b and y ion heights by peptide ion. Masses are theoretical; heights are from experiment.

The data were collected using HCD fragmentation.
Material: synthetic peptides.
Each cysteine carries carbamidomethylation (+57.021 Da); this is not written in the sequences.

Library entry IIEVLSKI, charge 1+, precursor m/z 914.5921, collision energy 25
227.18 12 b2
260.20 13 y2
347.23 25 y3
356.22 42 b3
455.29 100 b4
460.31 35 y4
559.38 25 y5
568.37 52 b5
655.40 24 b6
688.42 17 y6
783.50 33 b7
801.51 9 y7

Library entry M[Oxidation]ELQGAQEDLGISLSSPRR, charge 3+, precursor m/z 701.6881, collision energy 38
175.12 29 y1
277.09 50 b2
301.67 2 y5(2+)
358.21 2 y6(2+)
390.17 42 b3
401.73 7 y7(2+)
428.27 5 y3
458.27 3 y8(2+)
486.78 11 y9(2+)
515.30 4 y4
543.32 97 y10(2+)
600.84 17 y11(2+)
602.34 6 y5
665.36 12 y12(2+)
715.42 4 y6
729.39 17 y13(2+)
764.91 20 y14(2+)
793.42 100 y15(2+)
802.45 13 y7
857.45 43 y16(2+)
913.99 37 y17(2+)
915.54 2 y8
972.56 9 y9
978.51 9 y18(2+)
1085.64 9 y10
1200.67 4 y11
1329.71 2 y12

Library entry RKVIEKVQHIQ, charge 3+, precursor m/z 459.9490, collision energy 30
147.08 68 y1
249.18 3 b4(2+)
260.16 17 y2
285.20 2 b2
312.68 3 y5(2+)
313.70 1 b5(2+)
376.72 5 y6(2+)
377.75 14 b6(2+)
384.27 4 b3
397.22 10 y3
427.28 12 b7(2+)
441.25 1 y7(2+)
491.31 3 b8(2+)
497.36 6 b4
497.79 1 y8(2+)
525.28 9 y4
559.84 100 b9(2+)
616.39 52 b10(2+)
624.35 14 y5
626.40 22 b5
752.44 6 y6
754.49 4 b6
853.56 1 b7
881.48 2 y7
981.62 2 b8

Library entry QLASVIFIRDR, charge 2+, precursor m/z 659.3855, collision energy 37
175.12 100 y1
242.15 40 b2
290.15 14 y2
313.19 30 b3
353.70 3 y5(2+)
400.22 10 b4
410.25 10 y6(2+)
446.25 2 y3
459.78 6 y7(2+)
499.29 3 b5
503.30 9 y8(2+)
538.81 13 y9(2+)
559.33 3 y4
595.36 17 y10(2+)
706.40 10 y5
759.44 14 b7
819.48 14 y6
918.55 8 y7
1005.58 14 y8
1076.62 16 y9
1143.65 27 b10

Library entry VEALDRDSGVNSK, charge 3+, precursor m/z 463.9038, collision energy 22
229.12 18 b2
300.16 2 b3
431.72 1 y8(2+)
489.24 4 y9(2+)
545.78 9 y10(2+)
581.30 100 y11(2+)
645.82 37 y12(2+)

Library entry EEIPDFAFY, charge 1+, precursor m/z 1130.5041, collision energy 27
259.09 16 b2
329.15 8 y2
372.18 12 b3
400.19 1 y3
547.26 4 y4
584.26 2 b5
731.32 13 b6
759.33 100 y6
802.36 27 b7
872.42 15 y7
949.43 13 b8

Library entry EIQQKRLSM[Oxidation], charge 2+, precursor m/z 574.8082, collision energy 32
166.05 49 y1
243.13 27 b2
253.09 38 y2
366.17 10 y3
371.19 16 b3
389.72 5 y6(2+)
392.23 10 b6(2+)
448.77 7 b7(2+)
453.74 52 y7(2+)
492.29 26 b8(2+)
499.25 6 b4
510.29 51 y8(2+)
522.27 63 y4
650.37 75 y5
778.42 99 y6
783.45 17 b6
896.53 9 b7
906.48 100 y7
983.56 15 b8

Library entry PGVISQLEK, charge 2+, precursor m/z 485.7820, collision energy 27
147.11 16 y1
155.08 53 b2
254.15 53 b3
276.16 9 y2
367.23 16 b4
389.24 5 y3
517.30 5 y4
582.32 6 b6
604.33 58 y5
695.41 8 b7
717.41 72 y6
816.48 42 y7
824.45 8 b8
873.50 100 y8